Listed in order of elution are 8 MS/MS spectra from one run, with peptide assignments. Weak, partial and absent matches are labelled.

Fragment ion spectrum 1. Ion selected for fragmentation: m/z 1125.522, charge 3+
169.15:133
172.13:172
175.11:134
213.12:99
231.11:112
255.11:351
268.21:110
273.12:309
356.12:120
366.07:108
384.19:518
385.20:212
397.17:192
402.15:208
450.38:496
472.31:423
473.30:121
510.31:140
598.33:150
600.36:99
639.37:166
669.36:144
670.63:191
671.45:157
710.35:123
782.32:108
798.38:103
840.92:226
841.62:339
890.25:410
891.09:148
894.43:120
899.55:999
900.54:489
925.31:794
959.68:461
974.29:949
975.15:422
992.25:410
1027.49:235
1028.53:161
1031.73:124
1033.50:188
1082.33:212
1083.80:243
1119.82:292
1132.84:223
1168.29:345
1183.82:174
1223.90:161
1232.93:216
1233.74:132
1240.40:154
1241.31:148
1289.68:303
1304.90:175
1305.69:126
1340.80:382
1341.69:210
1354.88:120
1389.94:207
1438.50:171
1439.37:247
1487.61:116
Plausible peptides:
* GNTEPVAELEATTDPAPCAS(ph)PSSAVPTTKPAER, 95%
Chemical formula: C138H225N38O56PS
Calculated monoisotopic mass: 3373.5385 Da
Bond coverage: 20 of 32
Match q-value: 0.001
Stretches of unproven order: G1-N2, P15-A16, C18-S20, P21-V25, P26-T28, P30-E32
Fragment assignments:
169.15:133 "unassigned"
172.13:172 "b2"
175.11:134 "y1"
213.12:99 "unassigned"
231.11:112 "unassigned"
255.11:351 "b3-H2O"
268.21:110 "unassigned"
273.12:309 "b3"
356.12:120 "unassigned"
366.07:108 "unassigned"
384.19:518 "b4-H2O"
385.20:212 "unassigned"
397.17:192 "unassigned"
402.15:208 "b4"
450.38:496 "y8²⁺"
472.31:423 "y4"
473.30:121 "y4 iso1"
510.31:140 "unassigned"
598.33:150 "b6"
600.36:99 "y5"
639.37:166 "unassigned"
669.36:144 "b7"
670.63:191 "unassigned"
671.45:157 "unassigned"
710.35:123 "unassigned"
782.32:108 "unassigned"
798.38:103 "b8"
840.92:226 "unassigned"
841.62:339 "y16²⁺"
890.25:410 "y17²⁺"
891.09:148 "unassigned"
894.43:120 "b9-NH3"
899.55:999 "y8"
900.54:489 "y8 iso1"
925.31:794 "y18²⁺ or y19-H3PO4²⁺"
959.68:461 "y28³⁺"
974.29:949 "y19²⁺"
975.15:422 "unassigned"
992.25:410 "y29³⁺"
1027.49:235 "unassigned"
1028.53:161 "unassigned"
1031.73:124 "y20²⁺"
1033.50:188 "unassigned"
1082.33:212 "y21²⁺"
1083.80:243 "y22-H3PO4²⁺"
1119.82:292 "precursor-H2O³⁺"
1132.84:223 "y22²⁺"
1168.29:345 "y23²⁺"
1183.82:174 "y24-H3PO4²⁺"
1223.90:161 "unassigned"
1232.93:216 "y24²⁺"
1233.74:132 "unassigned"
1240.40:154 "y25-H3PO4²⁺"
1241.31:148 "unassigned"
1289.68:303 "unassigned"
1304.90:175 "y26-H3PO4²⁺"
1305.69:126 "unassigned"
1340.80:382 "y13"
1341.69:210 "y13 iso1"
1354.88:120 "unassigned"
1389.94:207 "unassigned"
1438.50:171 "y29-H3PO4²⁺ or y28²⁺"
1439.37:247 "unassigned"
1487.61:116 "y29²⁺ or b31-H3PO4²⁺"

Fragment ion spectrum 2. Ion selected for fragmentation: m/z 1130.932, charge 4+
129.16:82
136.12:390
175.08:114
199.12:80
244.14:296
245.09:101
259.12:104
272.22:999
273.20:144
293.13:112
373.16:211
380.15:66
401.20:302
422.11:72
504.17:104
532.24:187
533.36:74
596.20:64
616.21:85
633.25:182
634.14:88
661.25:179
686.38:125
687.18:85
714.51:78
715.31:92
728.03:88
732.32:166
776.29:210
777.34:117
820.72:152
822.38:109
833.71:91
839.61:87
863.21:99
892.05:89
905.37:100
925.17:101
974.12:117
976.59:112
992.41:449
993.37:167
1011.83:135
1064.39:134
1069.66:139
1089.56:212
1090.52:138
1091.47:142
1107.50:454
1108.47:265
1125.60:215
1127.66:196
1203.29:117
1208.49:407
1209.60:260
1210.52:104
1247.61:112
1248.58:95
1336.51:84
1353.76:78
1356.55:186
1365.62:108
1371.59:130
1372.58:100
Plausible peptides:
* NEEMEVMEVEDEGRSGEESESESEYEEYTDSEDEMEPR at M+1, 99%
Chemical formula: C179H267N45O86S3
Calculated monoisotopic mass: 4518.7065 Da
Bond coverage: 19 of 37
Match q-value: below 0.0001
Stretches of unproven order: N1-E2, E8-V9, E10-R14, S15-S21, E22-E27, D30-S31
Fragment assignments:
129.16:82 "unassigned"
136.12:390 "Y immonium"
175.08:114 "y1"
199.12:80 "unassigned"
244.14:296 "b2"
245.09:101 "unassigned"
259.12:104 "unassigned"
272.22:999 "y2"
273.20:144 "unassigned"
293.13:112 "unassigned"
373.16:211 "b3"
380.15:66 "unassigned"
401.20:302 "y3"
422.11:72 "unassigned"
504.17:104 "b4"
532.24:187 "y4"
533.36:74 "y4 iso1"
596.20:64 "unassigned"
616.21:85 "b5-NH3"
633.25:182 "b5"
634.14:88 "b5 iso1"
661.25:179 "y5"
686.38:125 "y11²⁺"
687.18:85 "unassigned"
714.51:78 "unassigned"
715.31:92 "b6-NH3"
728.03:88 "unassigned"
732.32:166 "b6"
776.29:210 "y6"
777.34:117 "y6 iso1"
820.72:152 "unassigned"
822.38:109 "unassigned"
833.71:91 "unassigned"
839.61:87 "b14²⁺"
863.21:99 "b7"
892.05:89 "unassigned"
905.37:100 "y7"
925.17:101 "unassigned"
974.12:117 "unassigned"
976.59:112 "unassigned"
992.41:449 "y8 or b8"
993.37:167 "unassigned"
1011.83:135 "unassigned"
1064.39:134 "unassigned"
1069.66:139 "y17²⁺"
1089.56:212 "unassigned"
1090.52:138 "unassigned"
1091.47:142 "b9"
1107.50:454 "y9"
1108.47:265 "y9 iso1"
1125.60:215 "unassigned"
1127.66:196 "unassigned"
1203.29:117 "unassigned"
1208.49:407 "y10"
1209.60:260 "y10 iso1"
1210.52:104 "unassigned"
1247.61:112 "b22-H2O²⁺"
1248.58:95 "unassigned"
1336.51:84 "unassigned"
1353.76:78 "unassigned"
1356.55:186 "unassigned"
1365.62:108 "unassigned"
1371.59:130 "y11"
1372.58:100 "y11 iso1"

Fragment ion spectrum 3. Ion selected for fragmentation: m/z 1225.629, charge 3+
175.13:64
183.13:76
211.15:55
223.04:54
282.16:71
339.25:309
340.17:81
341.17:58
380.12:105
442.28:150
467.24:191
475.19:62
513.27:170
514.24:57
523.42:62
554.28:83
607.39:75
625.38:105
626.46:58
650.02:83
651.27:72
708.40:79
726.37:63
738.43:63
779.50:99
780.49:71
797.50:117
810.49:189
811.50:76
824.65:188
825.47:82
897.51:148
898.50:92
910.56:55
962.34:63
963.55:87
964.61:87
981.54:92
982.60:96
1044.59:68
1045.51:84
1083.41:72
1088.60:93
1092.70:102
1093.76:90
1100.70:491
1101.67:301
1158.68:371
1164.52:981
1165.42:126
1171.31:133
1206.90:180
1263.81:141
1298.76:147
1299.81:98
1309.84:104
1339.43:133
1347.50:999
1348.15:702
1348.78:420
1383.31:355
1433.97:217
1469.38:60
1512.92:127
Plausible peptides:
* LAPLQQSATAPALATGCSSGSNPQ(deam)IQHFSPTVAPAVR, 35%
* LAPLQQSATAPALATGCSSGSN(deam)PQIQHFSPTVAPAVR, 35%
* LAPLQQSATAPALATGCSSGSNPQIQ(deam)HFSPTVAPAVR, 10%
* something else, 20%
Fragment assignments (best match):
175.13:64 "y1"
183.13:76 "unassigned"
211.15:55 "unassigned"
223.04:54 "unassigned"
282.16:71 "b3"
339.25:309 "unassigned"
340.17:81 "unassigned"
341.17:58 "unassigned"
380.12:105 "unassigned"
442.28:150 "y4"
467.24:191 "unassigned"
475.19:62 "unassigned"
513.27:170 "y5"
514.24:57 "y5 iso1"
523.42:62 "b5"
554.28:83 "unassigned"
607.39:75 "unassigned"
625.38:105 "unassigned"
626.46:58 "unassigned"
650.02:83 "unassigned"
651.27:72 "unassigned"
708.40:79 "unassigned"
726.37:63 "unassigned"
738.43:63 "b7"
779.50:99 "unassigned"
780.49:71 "unassigned"
797.50:117 "unassigned"
810.49:189 "y8"
811.50:76 "y8 iso1"
824.65:188 "unassigned"
825.47:82 "unassigned"
897.51:148 "y9"
898.50:92 "y9 iso1"
910.56:55 "b9"
962.34:63 "unassigned"
963.55:87 "b10-H2O"
964.61:87 "unassigned"
981.54:92 "b10"
982.60:96 "unassigned"
1044.59:68 "y10"
1045.51:84 "unassigned"
1083.41:72 "unassigned"
1088.60:93 "unassigned"
1092.70:102 "y21²⁺"
1093.76:90 "unassigned"
1100.70:491 "unassigned"
1101.67:301 "unassigned"
1158.68:371 "unassigned"
1164.52:981 "y35³⁺"
1165.42:126 "unassigned"
1171.31:133 "y23²⁺"
1206.90:180 "y24²⁺"
1263.81:141 "y25²⁺"
1298.76:147 "unassigned"
1299.81:98 "unassigned"
1309.84:104 "y12"
1339.43:133 "unassigned"
1347.50:999 "y27²⁺"
1348.15:702 "unassigned"
1348.78:420 "unassigned"
1383.31:355 "y28²⁺"
1433.97:217 "y29²⁺"
1469.38:60 "y30²⁺"
1512.92:127 "y31²⁺"

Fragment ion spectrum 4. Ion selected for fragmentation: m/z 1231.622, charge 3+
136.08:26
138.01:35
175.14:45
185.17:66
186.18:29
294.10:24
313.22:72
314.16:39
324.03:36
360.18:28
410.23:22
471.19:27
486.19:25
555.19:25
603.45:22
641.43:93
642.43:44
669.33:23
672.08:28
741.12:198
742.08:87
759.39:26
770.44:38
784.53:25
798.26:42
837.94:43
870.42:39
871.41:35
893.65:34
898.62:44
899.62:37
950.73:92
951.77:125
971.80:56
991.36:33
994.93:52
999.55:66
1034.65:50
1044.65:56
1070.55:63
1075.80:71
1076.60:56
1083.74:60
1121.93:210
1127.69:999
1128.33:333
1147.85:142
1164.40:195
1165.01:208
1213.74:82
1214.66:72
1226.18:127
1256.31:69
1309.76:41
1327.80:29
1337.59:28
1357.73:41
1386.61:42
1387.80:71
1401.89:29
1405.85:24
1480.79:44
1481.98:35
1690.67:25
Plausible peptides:
* LAQPPEFYEEAKLDDTSYNPGLLTTQEPAIGKR at M+1, 60%
* LAQPPEFYEEAKLDDTSYN(deam)PGLLTTQEPAIGKR, 10%
* something else, 30%
Fragment assignments (best match):
136.08:26 "Y immonium"
138.01:35 "unassigned"
175.14:45 "y1"
185.17:66 "b2"
186.18:29 "unassigned"
294.10:24 "unassigned"
313.22:72 "b3"
314.16:39 "unassigned"
324.03:36 "unassigned"
360.18:28 "y3"
410.23:22 "b4"
471.19:27 "unassigned"
486.19:25 "unassigned"
555.19:25 "unassigned"
603.45:22 "unassigned"
641.43:93 "y6"
642.43:44 "y6 iso1"
669.33:23 "unassigned"
672.08:28 "unassigned"
741.12:198 "y14²⁺"
742.08:87 "unassigned"
759.39:26 "unassigned"
770.44:38 "y7"
784.53:25 "unassigned"
798.26:42 "unassigned"
837.94:43 "unassigned"
870.42:39 "unassigned"
871.41:35 "unassigned"
893.65:34 "unassigned"
898.62:44 "y8"
899.62:37 "unassigned"
950.73:92 "unassigned"
951.77:125 "unassigned"
971.80:56 "unassigned"
991.36:33 "unassigned"
994.93:52 "unassigned"
999.55:66 "y9"
1034.65:50 "unassigned"
1044.65:56 "unassigned"
1070.55:63 "unassigned"
1075.80:71 "unassigned"
1076.60:56 "unassigned"
1083.74:60 "unassigned"
1121.93:210 "unassigned"
1127.69:999 "y30³⁺"
1128.33:333 "unassigned"
1147.85:142 "unassigned"
1164.40:195 "y31-NH3³⁺ or y31-H2O³⁺"
1165.01:208 "unassigned"
1213.74:82 "y11"
1214.66:72 "y11 iso1"
1226.18:127 "unassigned"
1256.31:69 "unassigned"
1309.76:41 "unassigned"
1327.80:29 "unassigned"
1337.59:28 "unassigned"
1357.73:41 "unassigned"
1386.61:42 "b12-NH3"
1387.80:71 "unassigned"
1401.89:29 "unassigned"
1405.85:24 "unassigned"
1480.79:44 "y14"
1481.98:35 "y14 iso1"
1690.67:25 "unassigned"

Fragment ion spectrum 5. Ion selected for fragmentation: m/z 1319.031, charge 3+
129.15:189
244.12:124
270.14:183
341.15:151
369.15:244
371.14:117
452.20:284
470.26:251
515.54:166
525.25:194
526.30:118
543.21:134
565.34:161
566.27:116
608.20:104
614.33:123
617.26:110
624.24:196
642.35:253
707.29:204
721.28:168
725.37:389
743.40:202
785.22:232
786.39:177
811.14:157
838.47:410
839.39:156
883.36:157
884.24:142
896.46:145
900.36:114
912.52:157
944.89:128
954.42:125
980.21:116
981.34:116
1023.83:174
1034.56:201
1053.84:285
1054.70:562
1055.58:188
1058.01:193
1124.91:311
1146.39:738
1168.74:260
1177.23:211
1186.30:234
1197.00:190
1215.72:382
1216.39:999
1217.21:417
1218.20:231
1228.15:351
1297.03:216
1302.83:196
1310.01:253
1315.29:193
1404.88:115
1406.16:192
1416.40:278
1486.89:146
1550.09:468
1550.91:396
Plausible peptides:
* DSAPTAVTIPVAPTVVNAAAPSTTTLTTTTAGTVSEVRER at M+1, 60%
* something else, 40%
Fragment assignments:
129.15:189 "unassigned"
244.12:124 "unassigned"
270.14:183 "unassigned"
341.15:151 "unassigned"
369.15:244 "unassigned"
371.14:117 "b4"
452.20:284 "unassigned"
470.26:251 "unassigned"
515.54:166 "unassigned"
525.25:194 "b6-H2O"
526.30:118 "unassigned"
543.21:134 "b6"
565.34:161 "unassigned"
566.27:116 "unassigned"
608.20:104 "unassigned"
614.33:123 "a7"
617.26:110 "unassigned"
624.24:196 "b7-H2O"
642.35:253 "b7"
707.29:204 "unassigned"
721.28:168 "unassigned"
725.37:389 "b8-H2O"
743.40:202 "b8"
785.22:232 "unassigned"
786.39:177 "unassigned"
811.14:157 "y15²⁺"
838.47:410 "b9-H2O"
839.39:156 "b9-H2O iso1"
883.36:157 "unassigned"
884.24:142 "unassigned"
896.46:145 "unassigned"
900.36:114 "unassigned"
912.52:157 "unassigned"
944.89:128 "y28³⁺"
954.42:125 "unassigned"
980.21:116 "unassigned"
981.34:116 "unassigned"
1023.83:174 "unassigned"
1034.56:201 "b11-H2O"
1053.84:285 "unassigned"
1054.70:562 "y20²⁺"
1055.58:188 "unassigned"
1058.01:193 "unassigned"
1124.91:311 "unassigned"
1146.39:738 "unassigned"
1168.74:260 "unassigned"
1177.23:211 "unassigned"
1186.30:234 "unassigned"
1197.00:190 "unassigned"
1215.72:382 "unassigned"
1216.39:999 "unassigned"
1217.21:417 "unassigned"
1218.20:231 "unassigned"
1228.15:351 "y37³⁺"
1297.03:216 "unassigned"
1302.83:196 "unassigned"
1310.01:253 "unassigned"
1315.29:193 "unassigned"
1404.88:115 "unassigned"
1406.16:192 "unassigned"
1416.40:278 "y28²⁺"
1486.89:146 "unassigned"
1550.09:468 "y31²⁺"
1550.91:396 "unassigned"

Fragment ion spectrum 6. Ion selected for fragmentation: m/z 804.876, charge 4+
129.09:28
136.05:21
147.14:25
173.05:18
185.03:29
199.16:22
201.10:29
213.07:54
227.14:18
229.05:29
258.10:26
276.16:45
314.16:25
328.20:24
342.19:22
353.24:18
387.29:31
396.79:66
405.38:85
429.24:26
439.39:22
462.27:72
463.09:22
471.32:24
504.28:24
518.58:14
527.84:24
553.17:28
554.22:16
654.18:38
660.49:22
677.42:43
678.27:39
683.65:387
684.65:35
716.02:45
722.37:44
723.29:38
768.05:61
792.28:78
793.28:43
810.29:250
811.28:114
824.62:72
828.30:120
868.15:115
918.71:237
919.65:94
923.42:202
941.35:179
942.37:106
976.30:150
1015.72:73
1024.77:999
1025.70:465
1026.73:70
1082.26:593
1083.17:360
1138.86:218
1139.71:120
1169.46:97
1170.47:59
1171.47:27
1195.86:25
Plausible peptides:
* RGS(ph)GDTSSLIDPDTSLSELRESLSEVEEK, 90%
Chemical formula: C128H215N36O58P
Calculated monoisotopic mass: 3215.4719 Da
Bond coverage: 15 of 28
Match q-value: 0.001
Stretches of unproven order: R1-D5, S17-E25
Fragment assignments:
129.09:28 "unassigned"
136.05:21 "unassigned"
147.14:25 "y1"
173.05:18 "unassigned"
185.03:29 "unassigned"
199.16:22 "unassigned"
201.10:29 "unassigned"
213.07:54 "unassigned"
227.14:18 "unassigned"
229.05:29 "unassigned"
258.10:26 "y2-H2O"
276.16:45 "y2"
314.16:25 "unassigned"
328.20:24 "unassigned"
342.19:22 "unassigned"
353.24:18 "unassigned"
387.29:31 "unassigned"
396.79:66 "unassigned"
405.38:85 "y3"
429.24:26 "unassigned"
439.39:22 "unassigned"
462.27:72 "unassigned"
463.09:22 "unassigned"
471.32:24 "b9²⁺"
504.28:24 "y4"
518.58:14 "unassigned"
527.84:24 "b10²⁺"
553.17:28 "b5"
554.22:16 "unassigned"
654.18:38 "b6"
660.49:22 "unassigned"
677.42:43 "unassigned"
678.27:39 "unassigned"
683.65:387 "y18³⁺"
684.65:35 "unassigned"
716.02:45 "unassigned"
722.37:44 "unassigned"
723.29:38 "unassigned"
768.05:61 "y13²⁺"
792.28:78 "unassigned"
793.28:43 "unassigned"
810.29:250 "b8-H2O"
811.28:114 "unassigned"
824.62:72 "y14²⁺"
828.30:120 "b8"
868.15:115 "y15²⁺"
918.71:237 "y16²⁺"
919.65:94 "unassigned"
923.42:202 "b9-H2O"
941.35:179 "b9"
942.37:106 "b9 iso1"
976.30:150 "y17²⁺"
1015.72:73 "unassigned"
1024.77:999 "y18²⁺"
1025.70:465 "unassigned"
1026.73:70 "unassigned"
1082.26:593 "y19²⁺"
1083.17:360 "unassigned"
1138.86:218 "y20²⁺"
1139.71:120 "unassigned"
1169.46:97 "b11"
1170.47:59 "b11 iso1"
1171.47:27 "unassigned"
1195.86:25 "unassigned"

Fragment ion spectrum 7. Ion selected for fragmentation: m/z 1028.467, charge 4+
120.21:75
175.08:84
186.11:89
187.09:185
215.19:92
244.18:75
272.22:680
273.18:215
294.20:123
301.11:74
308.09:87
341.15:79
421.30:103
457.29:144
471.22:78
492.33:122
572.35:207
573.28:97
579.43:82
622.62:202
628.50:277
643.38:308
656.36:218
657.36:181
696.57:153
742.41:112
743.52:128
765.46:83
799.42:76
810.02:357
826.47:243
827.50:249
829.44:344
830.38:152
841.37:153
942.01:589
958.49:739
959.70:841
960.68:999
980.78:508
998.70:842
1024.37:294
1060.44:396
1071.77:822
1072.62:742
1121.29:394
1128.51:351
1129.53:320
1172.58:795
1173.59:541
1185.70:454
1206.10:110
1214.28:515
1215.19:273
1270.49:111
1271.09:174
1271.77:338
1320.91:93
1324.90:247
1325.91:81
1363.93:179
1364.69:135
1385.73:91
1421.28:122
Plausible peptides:
* DQGSRHDSEQDNSD(-h2o)NNTIFVQGLGENVTIESVADYFK, 20%
* DQGSRHDSEQDNS(-h2o)DNNTIFVQGLGENVTIESVADYFK, 15%
* DQGSRHDSEQDNSDNNT(-h2o)IFVQGLGENVTIESVADYFK, 10%
* DQGSRHD(-h2o)SEQDNSDNNTIFVQGLGENVTIESVADYFK, 10%
* something else, 45%
Fragment assignments (best match):
120.21:75 "F immonium"
175.08:84 "unassigned"
186.11:89 "unassigned"
187.09:185 "unassigned"
215.19:92 "unassigned"
244.18:75 "b2"
272.22:680 "unassigned"
273.18:215 "unassigned"
294.20:123 "y2"
301.11:74 "b3"
308.09:87 "unassigned"
341.15:79 "b6²⁺"
421.30:103 "unassigned"
457.29:144 "y3"
471.22:78 "unassigned"
492.33:122 "unassigned"
572.35:207 "y4"
573.28:97 "y4 iso1"
579.43:82 "unassigned"
622.62:202 "unassigned"
628.50:277 "b11²⁺"
643.38:308 "y5"
656.36:218 "unassigned"
657.36:181 "unassigned"
696.57:153 "unassigned"
742.41:112 "y6"
743.52:128 "unassigned"
765.46:83 "unassigned"
799.42:76 "unassigned"
810.02:357 "b22³⁺"
826.47:243 "unassigned"
827.50:249 "unassigned"
829.44:344 "y7"
830.38:152 "y7 iso1"
841.37:153 "unassigned"
942.01:589 "b17²⁺"
958.49:739 "y8"
959.70:841 "unassigned"
960.68:999 "unassigned"
980.78:508 "b27³⁺"
998.70:842 "b18²⁺"
1024.37:294 "precursor-H2O⁴⁺"
1060.44:396 "unassigned"
1071.77:822 "y9 or b19²⁺"
1072.62:742 "unassigned"
1121.29:394 "b20²⁺"
1128.51:351 "unassigned"
1129.53:320 "unassigned"
1172.58:795 "y10"
1173.59:541 "y10 iso1"
1185.70:454 "b21²⁺"
1206.10:110 "unassigned"
1214.28:515 "b22²⁺"
1215.19:273 "unassigned"
1270.49:111 "unassigned"
1271.09:174 "unassigned"
1271.77:338 "y11"
1320.91:93 "unassigned"
1324.90:247 "unassigned"
1325.91:81 "unassigned"
1363.93:179 "b25²⁺"
1364.69:135 "unassigned"
1385.73:91 "y12"
1421.28:122 "unassigned"

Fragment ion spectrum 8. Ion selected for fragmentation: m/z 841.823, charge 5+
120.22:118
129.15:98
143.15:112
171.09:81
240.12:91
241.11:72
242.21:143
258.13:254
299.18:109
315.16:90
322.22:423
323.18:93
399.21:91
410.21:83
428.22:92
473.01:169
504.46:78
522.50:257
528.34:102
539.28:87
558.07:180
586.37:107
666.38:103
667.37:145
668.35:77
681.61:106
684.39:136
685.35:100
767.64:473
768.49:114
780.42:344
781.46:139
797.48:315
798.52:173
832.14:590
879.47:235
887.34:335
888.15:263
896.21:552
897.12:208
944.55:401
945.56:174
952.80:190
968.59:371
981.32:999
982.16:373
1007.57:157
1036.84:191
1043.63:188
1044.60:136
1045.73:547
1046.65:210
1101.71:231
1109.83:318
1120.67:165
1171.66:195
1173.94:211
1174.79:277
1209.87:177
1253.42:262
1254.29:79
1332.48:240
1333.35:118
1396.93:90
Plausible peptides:
* LAGGNDVGIFVAGIQEGTSAEQEGLQEGDQILKVNTQDFR at M+1, 85%
* something else, 15%
Chemical formula: C180H287N51O65
Calculated monoisotopic mass: 4203.0720 Da
Bond coverage: 26 of 39
Stretches of unproven order: L1-G3, N5-D6, V7-G8, A12-G13, I14-Q15, G17-T18, A20-E21, G28-D29, Q30-I31, T36-D38, F39-R40
Fragment assignments:
120.22:118 "F immonium"
129.15:98 "unassigned"
143.15:112 "unassigned"
171.09:81 "unassigned"
240.12:91 "unassigned"
241.11:72 "unassigned"
242.21:143 "b3"
258.13:254 "unassigned"
299.18:109 "b4"
315.16:90 "unassigned"
322.22:423 "y2"
323.18:93 "unassigned"
399.21:91 "unassigned"
410.21:83 "unassigned"
428.22:92 "unassigned"
473.01:169 "unassigned"
504.46:78 "y8²⁺"
522.50:257 "b11²⁺"
528.34:102 "b6"
539.28:87 "unassigned"
558.07:180 "unassigned"
586.37:107 "b13²⁺"
666.38:103 "y5"
667.37:145 "b8-NH3"
668.35:77 "b8-NH3 iso1"
681.61:106 "y11²⁺"
684.39:136 "b8"
685.35:100 "unassigned"
767.64:473 "y13²⁺"
768.49:114 "unassigned"
780.42:344 "y6"
781.46:139 "y6 iso1"
797.48:315 "b9"
798.52:173 "b9 iso1"
832.14:590 "y14²⁺"
879.47:235 "y7"
887.34:335 "unassigned"
888.15:263 "unassigned"
896.21:552 "y15²⁺"
897.12:208 "unassigned"
944.55:401 "b10"
945.56:174 "b10 iso1"
952.80:190 "y16²⁺"
968.59:371 "unassigned"
981.32:999 "y17²⁺"
982.16:373 "unassigned"
1007.57:157 "y8"
1036.84:191 "unassigned"
1043.63:188 "b11"
1044.60:136 "b11 iso1"
1045.73:547 "y18²⁺"
1046.65:210 "unassigned"
1101.71:231 "unassigned"
1109.83:318 "y19²⁺"
1120.67:165 "y9"
1171.66:195 "b13"
1173.94:211 "unassigned"
1174.79:277 "unassigned"
1209.87:177 "y21²⁺"
1253.42:262 "y22²⁺"
1254.29:79 "unassigned"
1332.48:240 "y24²⁺"
1333.35:118 "unassigned"
1396.93:90 "y25²⁺"

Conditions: The material is from Mus musculus. Sample conditions: strain: TX1072 female embryonic stem cell line or derived clone; material: embryonic stem cell nuclear extract; extract: anti-FLAG immunoprecipitation, on-bead digest. Digestion was done with trypsin. Instrument: Orbitrap Fusion (fragmentation by HCD). Fragment tolerance: 0.5 m/z.